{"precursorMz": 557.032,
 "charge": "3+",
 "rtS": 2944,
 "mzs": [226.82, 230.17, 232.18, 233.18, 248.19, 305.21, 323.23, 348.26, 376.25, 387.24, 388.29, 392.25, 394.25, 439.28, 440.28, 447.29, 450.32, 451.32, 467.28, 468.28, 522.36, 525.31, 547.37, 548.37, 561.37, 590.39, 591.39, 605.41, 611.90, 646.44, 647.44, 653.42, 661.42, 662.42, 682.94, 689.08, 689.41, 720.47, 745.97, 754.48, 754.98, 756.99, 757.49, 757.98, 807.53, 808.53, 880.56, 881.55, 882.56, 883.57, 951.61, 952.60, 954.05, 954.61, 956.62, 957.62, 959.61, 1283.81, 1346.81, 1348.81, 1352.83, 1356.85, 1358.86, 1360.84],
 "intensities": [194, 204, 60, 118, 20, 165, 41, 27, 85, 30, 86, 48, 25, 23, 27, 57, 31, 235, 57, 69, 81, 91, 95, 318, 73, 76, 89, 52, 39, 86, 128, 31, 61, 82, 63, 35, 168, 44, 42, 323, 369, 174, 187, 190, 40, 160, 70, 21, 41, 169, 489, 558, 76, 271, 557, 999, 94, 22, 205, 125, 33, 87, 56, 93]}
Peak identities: 451.32 (y1 +K(tmtpro)); 548.37 (y2 +P); 611.90 (y5++ +LEK(tmtpro)); 376.25 (b1 +(tmtpro)-A); 447.29 (b2 +A); 689.41 (b4 +LE); 561.37 (b5++ +K(tmtpro)); 348.26 (a1); 661.42 (a4); 305.21 (tag ion)
Peptide call: (tmtpro)-AALEK(tmtpro)PK(tmtpro)
Estimated probability: 90%
Modifications: a TMTpro tag on the N-terminus, a TMTpro tag on K5 and a TMTpro tag on K7 | Formula: C58[13C]21H136N12[15N]6O19 | Monoisotopic mass: 1668.0756 Da | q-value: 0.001 | Protein's organism: Bdellovibrio bacteriovorus | Observed mass: 1668.074 Da

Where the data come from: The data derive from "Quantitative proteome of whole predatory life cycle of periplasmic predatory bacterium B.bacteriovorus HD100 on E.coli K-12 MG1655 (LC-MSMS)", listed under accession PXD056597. The sample derives from Bdellovibrio bacteriovorus HD100. Recorded for this sample: strain: HD100 and K-12 MG1655; material: cell pellet; genotype: wild type; medium: Ca/HEPES buffer. Proteins were cut into peptides with trypsin. Data acquired on Orbitrap Fusion Lumos.